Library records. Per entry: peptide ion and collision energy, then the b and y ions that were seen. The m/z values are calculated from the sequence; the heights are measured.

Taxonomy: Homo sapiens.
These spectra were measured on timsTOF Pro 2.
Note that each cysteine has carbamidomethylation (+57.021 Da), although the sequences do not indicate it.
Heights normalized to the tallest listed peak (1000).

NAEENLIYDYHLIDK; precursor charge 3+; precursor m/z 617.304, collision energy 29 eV
<peaks>
• 444.173[392] "b4+"
• 488.308[400] "y4+"
• 533.764[1000] "y8++"
• 558.215[450] "b5+"
• 590.306[858] "y9++"
• 625.367[100] "y5+"
• 646.848[500] "y10++"
• 671.299[408] "b6+"
• 703.869[633] "y11++"
• 768.391[425] "y12++"
• 784.384[342] "b7+"
• 788.430[375] "y6+"
• 832.912[675] "y13++"
• 852.399[683] "b14++"
• 903.457[283] "y7+"
• 1066.520[642] "y8+"
• 1179.604[767] "y9+"
</peaks>

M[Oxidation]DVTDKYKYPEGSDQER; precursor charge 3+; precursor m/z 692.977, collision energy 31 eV
<peaks>
• 263.070[517] "b2+"
• 432.220[736] "y3+"
• 435.189[879] "b7++"
• 459.202[769] "y8++"
• 499.237[857] "b8++"
• 540.733[1000] "y9++"
• 547.247[374] "y4+"
• 580.768[879] "b9++"
• 634.279[890] "y5+"
• 691.301[857] "y6+"
• 693.816[549] "b11++"
• 722.327[385] "b12++"
• 820.343[725] "y7+"
• 858.397[99] "y14++"
• 869.371[121] "b7+"
• 907.931[681] "y15++"
• 917.396[549] "y8+"
• 997.466[242] "b8+"
• 1160.529[681] "b9+"
</peaks>

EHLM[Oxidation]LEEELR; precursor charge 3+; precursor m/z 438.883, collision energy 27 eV
<peaks>
• 267.109[657] "b2+"
• 288.203[238] "y2+"
• 380.193[638] "b3+"
• 417.246[533] "y3+"
• 527.228[667] "b4+"
• 546.288[1000] "y4+"
• 640.312[476] "b5+"
• 675.331[419] "y5+"
• 788.415[390] "y6+"
</peaks>

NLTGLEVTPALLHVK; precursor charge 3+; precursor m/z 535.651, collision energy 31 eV
<peaks>
• 329.182[161] "b3+"
• 383.240[427] "y3+"
• 389.253[411] "y7++"
• 439.777[453] "y8++"
• 496.324[307] "y4+"
• 499.287[479] "b5+"
• 609.408[734] "y5+"
• 628.330[266] "b6+"
• 680.445[479] "y6+"
• 689.409[453] "y13++"
• 727.398[292] "b7+"
• 777.498[1000] "y7+"
• 828.446[156] "b8+"
• 878.546[516] "y8+"
• 977.614[375] "y9+"
• 1106.657[73] "y10+"
</peaks>

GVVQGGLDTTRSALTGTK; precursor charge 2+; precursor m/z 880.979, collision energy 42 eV
<peaks>
• 248.160[120] "y2+"
• 256.166[660] "b3+"
• 305.182[430] "y3+"
• 384.224[730] "b4+"
• 406.230[670] "y4+"
• 441.246[240] "b5+"
• 498.267[680] "b6+"
• 590.351[420] "y6+"
• 677.383[210] "y7+"
• 726.378[590] "b8+"
• 827.426[390] "b9+"
• 833.484[400] "y8+"
• 934.532[1000] "y9+"
• 1035.579[410] "y10+"
• 1084.575[480] "b11+"
• 1150.606[390] "y11+"
• 1263.690[650] "y12+"
• 1320.712[510] "y13+"
• 1355.728[350] "b14+"
• 1377.733[500] "y14+"
• 1456.775[230] "b15+"
• 1505.792[200] "y15+"
• 1604.860[420] "y16+"
</peaks>

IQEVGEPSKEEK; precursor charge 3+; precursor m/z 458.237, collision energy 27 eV
<peaks>
• 359.193[201] "y6++"
• 452.225[221] "y8++"
• 470.261[182] "b4+"
• 501.759[248] "y9++"
• 527.282[191] "b5+"
• 533.293[142] "y4+"
• 566.280[165] "y10++"
• 620.325[195] "y5+"
• 630.309[333] "y11++"
• 656.325[83] "b6+"
• 717.378[1000] "y6+"
• 840.410[267] "b8+"
• 846.420[188] "y7+"
• 903.442[297] "y8+"
• 1002.510[165] "y9+"
</peaks>

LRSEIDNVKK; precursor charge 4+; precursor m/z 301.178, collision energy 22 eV
<peaks>
• 270.192[709] "b2+"
• 275.208[548] "y2+"
• 357.224[559] "b3+"
• 358.719[1000] "y6++"
• 374.276[484] "y3+"
• 486.267[785] "b4+"
• 488.319[581] "y4+"
• 603.346[559] "y5+"
• 716.430[280] "y6+"
</peaks>

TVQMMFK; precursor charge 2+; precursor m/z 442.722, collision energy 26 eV
<peaks>
• 294.181[209] "y2+"
• 329.182[582] "b3+"
• 425.222[672] "y3+"
• 460.222[530] "b4+"
• 556.262[373] "y4+"
• 684.321[1000] "y5+"
• 783.389[440] "y6+"
</peaks>

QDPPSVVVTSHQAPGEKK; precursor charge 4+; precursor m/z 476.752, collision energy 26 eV
<peaks>
• 244.093[169] "b2+"
• 275.208[135] "y2+"
• 341.146[217] "b3+"
• 379.214[128] "y7++"
• 438.198[147] "b4+"
• 447.743[241] "y8++"
• 461.272[308] "y4+"
• 491.259[154] "y9++"
• 525.230[149] "b5+"
• 541.783[754] "y10++"
• 558.325[776] "y5+"
• 591.317[1000] "y11++"
• 624.299[590] "b6+"
• 629.362[352] "y6+"
• 640.852[323] "y12++"
• 690.386[193] "y13++"
• 723.367[277] "b7+"
• 733.902[227] "y14++"
• 757.420[248] "y7+"
• 782.428[190] "y15++"
• 822.436[75] "b8+"
• 879.444[24] "b17++"
• 894.479[75] "y8+"
• 981.511[198] "y9+"
• 1082.559[87] "y10+"
</peaks>